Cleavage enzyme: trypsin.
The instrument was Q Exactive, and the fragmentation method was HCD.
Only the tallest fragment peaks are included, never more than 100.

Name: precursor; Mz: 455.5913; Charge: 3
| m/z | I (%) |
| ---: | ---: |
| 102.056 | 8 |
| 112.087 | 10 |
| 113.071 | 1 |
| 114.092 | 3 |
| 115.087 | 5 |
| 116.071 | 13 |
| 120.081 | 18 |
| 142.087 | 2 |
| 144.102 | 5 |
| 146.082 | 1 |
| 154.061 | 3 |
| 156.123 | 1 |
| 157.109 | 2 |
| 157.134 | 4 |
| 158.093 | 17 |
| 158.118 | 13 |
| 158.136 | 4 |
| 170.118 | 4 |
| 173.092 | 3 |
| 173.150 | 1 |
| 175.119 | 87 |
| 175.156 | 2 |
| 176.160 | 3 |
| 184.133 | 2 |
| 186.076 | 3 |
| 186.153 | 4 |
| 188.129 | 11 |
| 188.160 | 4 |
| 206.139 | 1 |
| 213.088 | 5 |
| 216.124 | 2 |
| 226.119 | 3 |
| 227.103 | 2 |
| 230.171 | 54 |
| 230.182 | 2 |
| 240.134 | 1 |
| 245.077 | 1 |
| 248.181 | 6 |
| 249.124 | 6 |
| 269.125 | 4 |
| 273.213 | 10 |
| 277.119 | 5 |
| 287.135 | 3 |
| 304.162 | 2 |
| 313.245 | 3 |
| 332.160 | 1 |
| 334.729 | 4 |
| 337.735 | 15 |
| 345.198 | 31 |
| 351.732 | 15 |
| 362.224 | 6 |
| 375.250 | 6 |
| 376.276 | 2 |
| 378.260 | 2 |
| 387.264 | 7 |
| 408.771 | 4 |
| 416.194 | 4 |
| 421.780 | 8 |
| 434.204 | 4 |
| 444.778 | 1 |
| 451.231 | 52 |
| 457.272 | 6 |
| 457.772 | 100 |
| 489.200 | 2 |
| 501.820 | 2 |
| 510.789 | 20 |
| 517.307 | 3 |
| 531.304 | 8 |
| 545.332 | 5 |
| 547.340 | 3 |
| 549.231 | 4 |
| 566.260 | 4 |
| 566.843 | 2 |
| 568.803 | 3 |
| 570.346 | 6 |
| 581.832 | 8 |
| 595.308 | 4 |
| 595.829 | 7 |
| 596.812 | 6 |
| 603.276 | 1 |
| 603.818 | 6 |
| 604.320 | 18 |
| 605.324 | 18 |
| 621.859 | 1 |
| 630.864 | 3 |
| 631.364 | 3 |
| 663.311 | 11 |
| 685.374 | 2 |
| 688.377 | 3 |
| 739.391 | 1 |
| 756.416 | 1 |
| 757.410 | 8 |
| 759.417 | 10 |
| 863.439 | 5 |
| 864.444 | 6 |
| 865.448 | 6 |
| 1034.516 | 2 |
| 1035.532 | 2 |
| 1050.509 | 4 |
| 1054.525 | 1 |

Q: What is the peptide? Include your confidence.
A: [+229.1629]-DK[+229.1629]PDFER (very strong, 99%)

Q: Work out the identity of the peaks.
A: imm E 102.056, imm R-NH3 112.087, imm F 120.081, y1-H2O 157.109, y1-NH3 158.093, y1 175.119, internal-PD 213.088, y3++ 226.119, tag ion 230.171, internal-FE-CO 249.124, internal-FE 277.119, y2-NH3 287.135, y2 304.162, y5++ 332.160, b1 345.198, b2++ 351.732, y3-NH3 434.204, y3 451.231, b4++ 457.772, internal-PDFE 489.200, y6++ 510.789, b5++ 531.304, y4-NH3 549.231, y4 566.260, internal-K[+229.1629]PD 570.346, b6++ 595.829, y5 663.311

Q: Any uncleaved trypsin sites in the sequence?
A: It has none.

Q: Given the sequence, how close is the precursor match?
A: By calculation the m/z is 455.5907, which means an error of +1.4 ppm.

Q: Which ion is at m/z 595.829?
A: The peak at m/z 595.829 is the ion b6++, which here means the first 6 residues (DKPDFE), charge 2+.

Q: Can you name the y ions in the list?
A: y1, y2, y3, y4, y5 and y6.